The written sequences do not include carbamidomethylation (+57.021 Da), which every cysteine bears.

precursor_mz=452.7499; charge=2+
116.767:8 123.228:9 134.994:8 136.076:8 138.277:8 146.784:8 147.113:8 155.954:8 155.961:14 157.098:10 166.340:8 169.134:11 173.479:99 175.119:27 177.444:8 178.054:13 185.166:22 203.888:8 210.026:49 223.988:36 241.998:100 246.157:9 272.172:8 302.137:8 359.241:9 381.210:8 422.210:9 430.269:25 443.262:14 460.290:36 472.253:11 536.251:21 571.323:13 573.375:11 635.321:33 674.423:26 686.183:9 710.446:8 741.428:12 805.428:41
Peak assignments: 147.113 (y1), 422.210 (y3), 536.251 (y4), 635.321 (y5), 805.428 (y7), 157.098 (b2), 472.253 (y4-CH4SO), 571.323 (y5-CH4SO), 741.428 (y7-CH4SO)
Best hit: VGIVNM(ox)QK (prob. 0.99)
PTMs: oxidation on M6; Molecular formula: C38H69N11O12S; Precursor mass error: +0.5 ppm; Bonds covered: 6 of 7; Source protein: Outer membrane protein OmpH, putative (DVU_2370, Q729I1); Residues: 26-33; Measured neutral mass: 903.485 Da; Order not fixed by the main ion series: M6-Q7
Apparently also in the isolation window: QTTLTLAR, charge 2, m/z 452.27; its peaks: 175.119 (y1), 246.157 (y2), 359.241 (y3), 460.290 (y4), 573.375 (y5), 674.423 (y6)

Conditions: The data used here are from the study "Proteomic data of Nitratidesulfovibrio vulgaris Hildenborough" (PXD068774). This one is from Nitratidesulfovibrio vulgaris str. Hildenborough. Conditions of this sample: strain: Hildenborough DSM 644; material: whole cell pellet; treatment: no sulfamethoxazole; dose: 0 µM; medium: hydrogen, acetate, sulfate; time: day 31, late stationary phase; extract: tryptic digest of crude extract. Digest: trypsin. MS/MS on Orbitrap Fusion, fragmentation by HCD.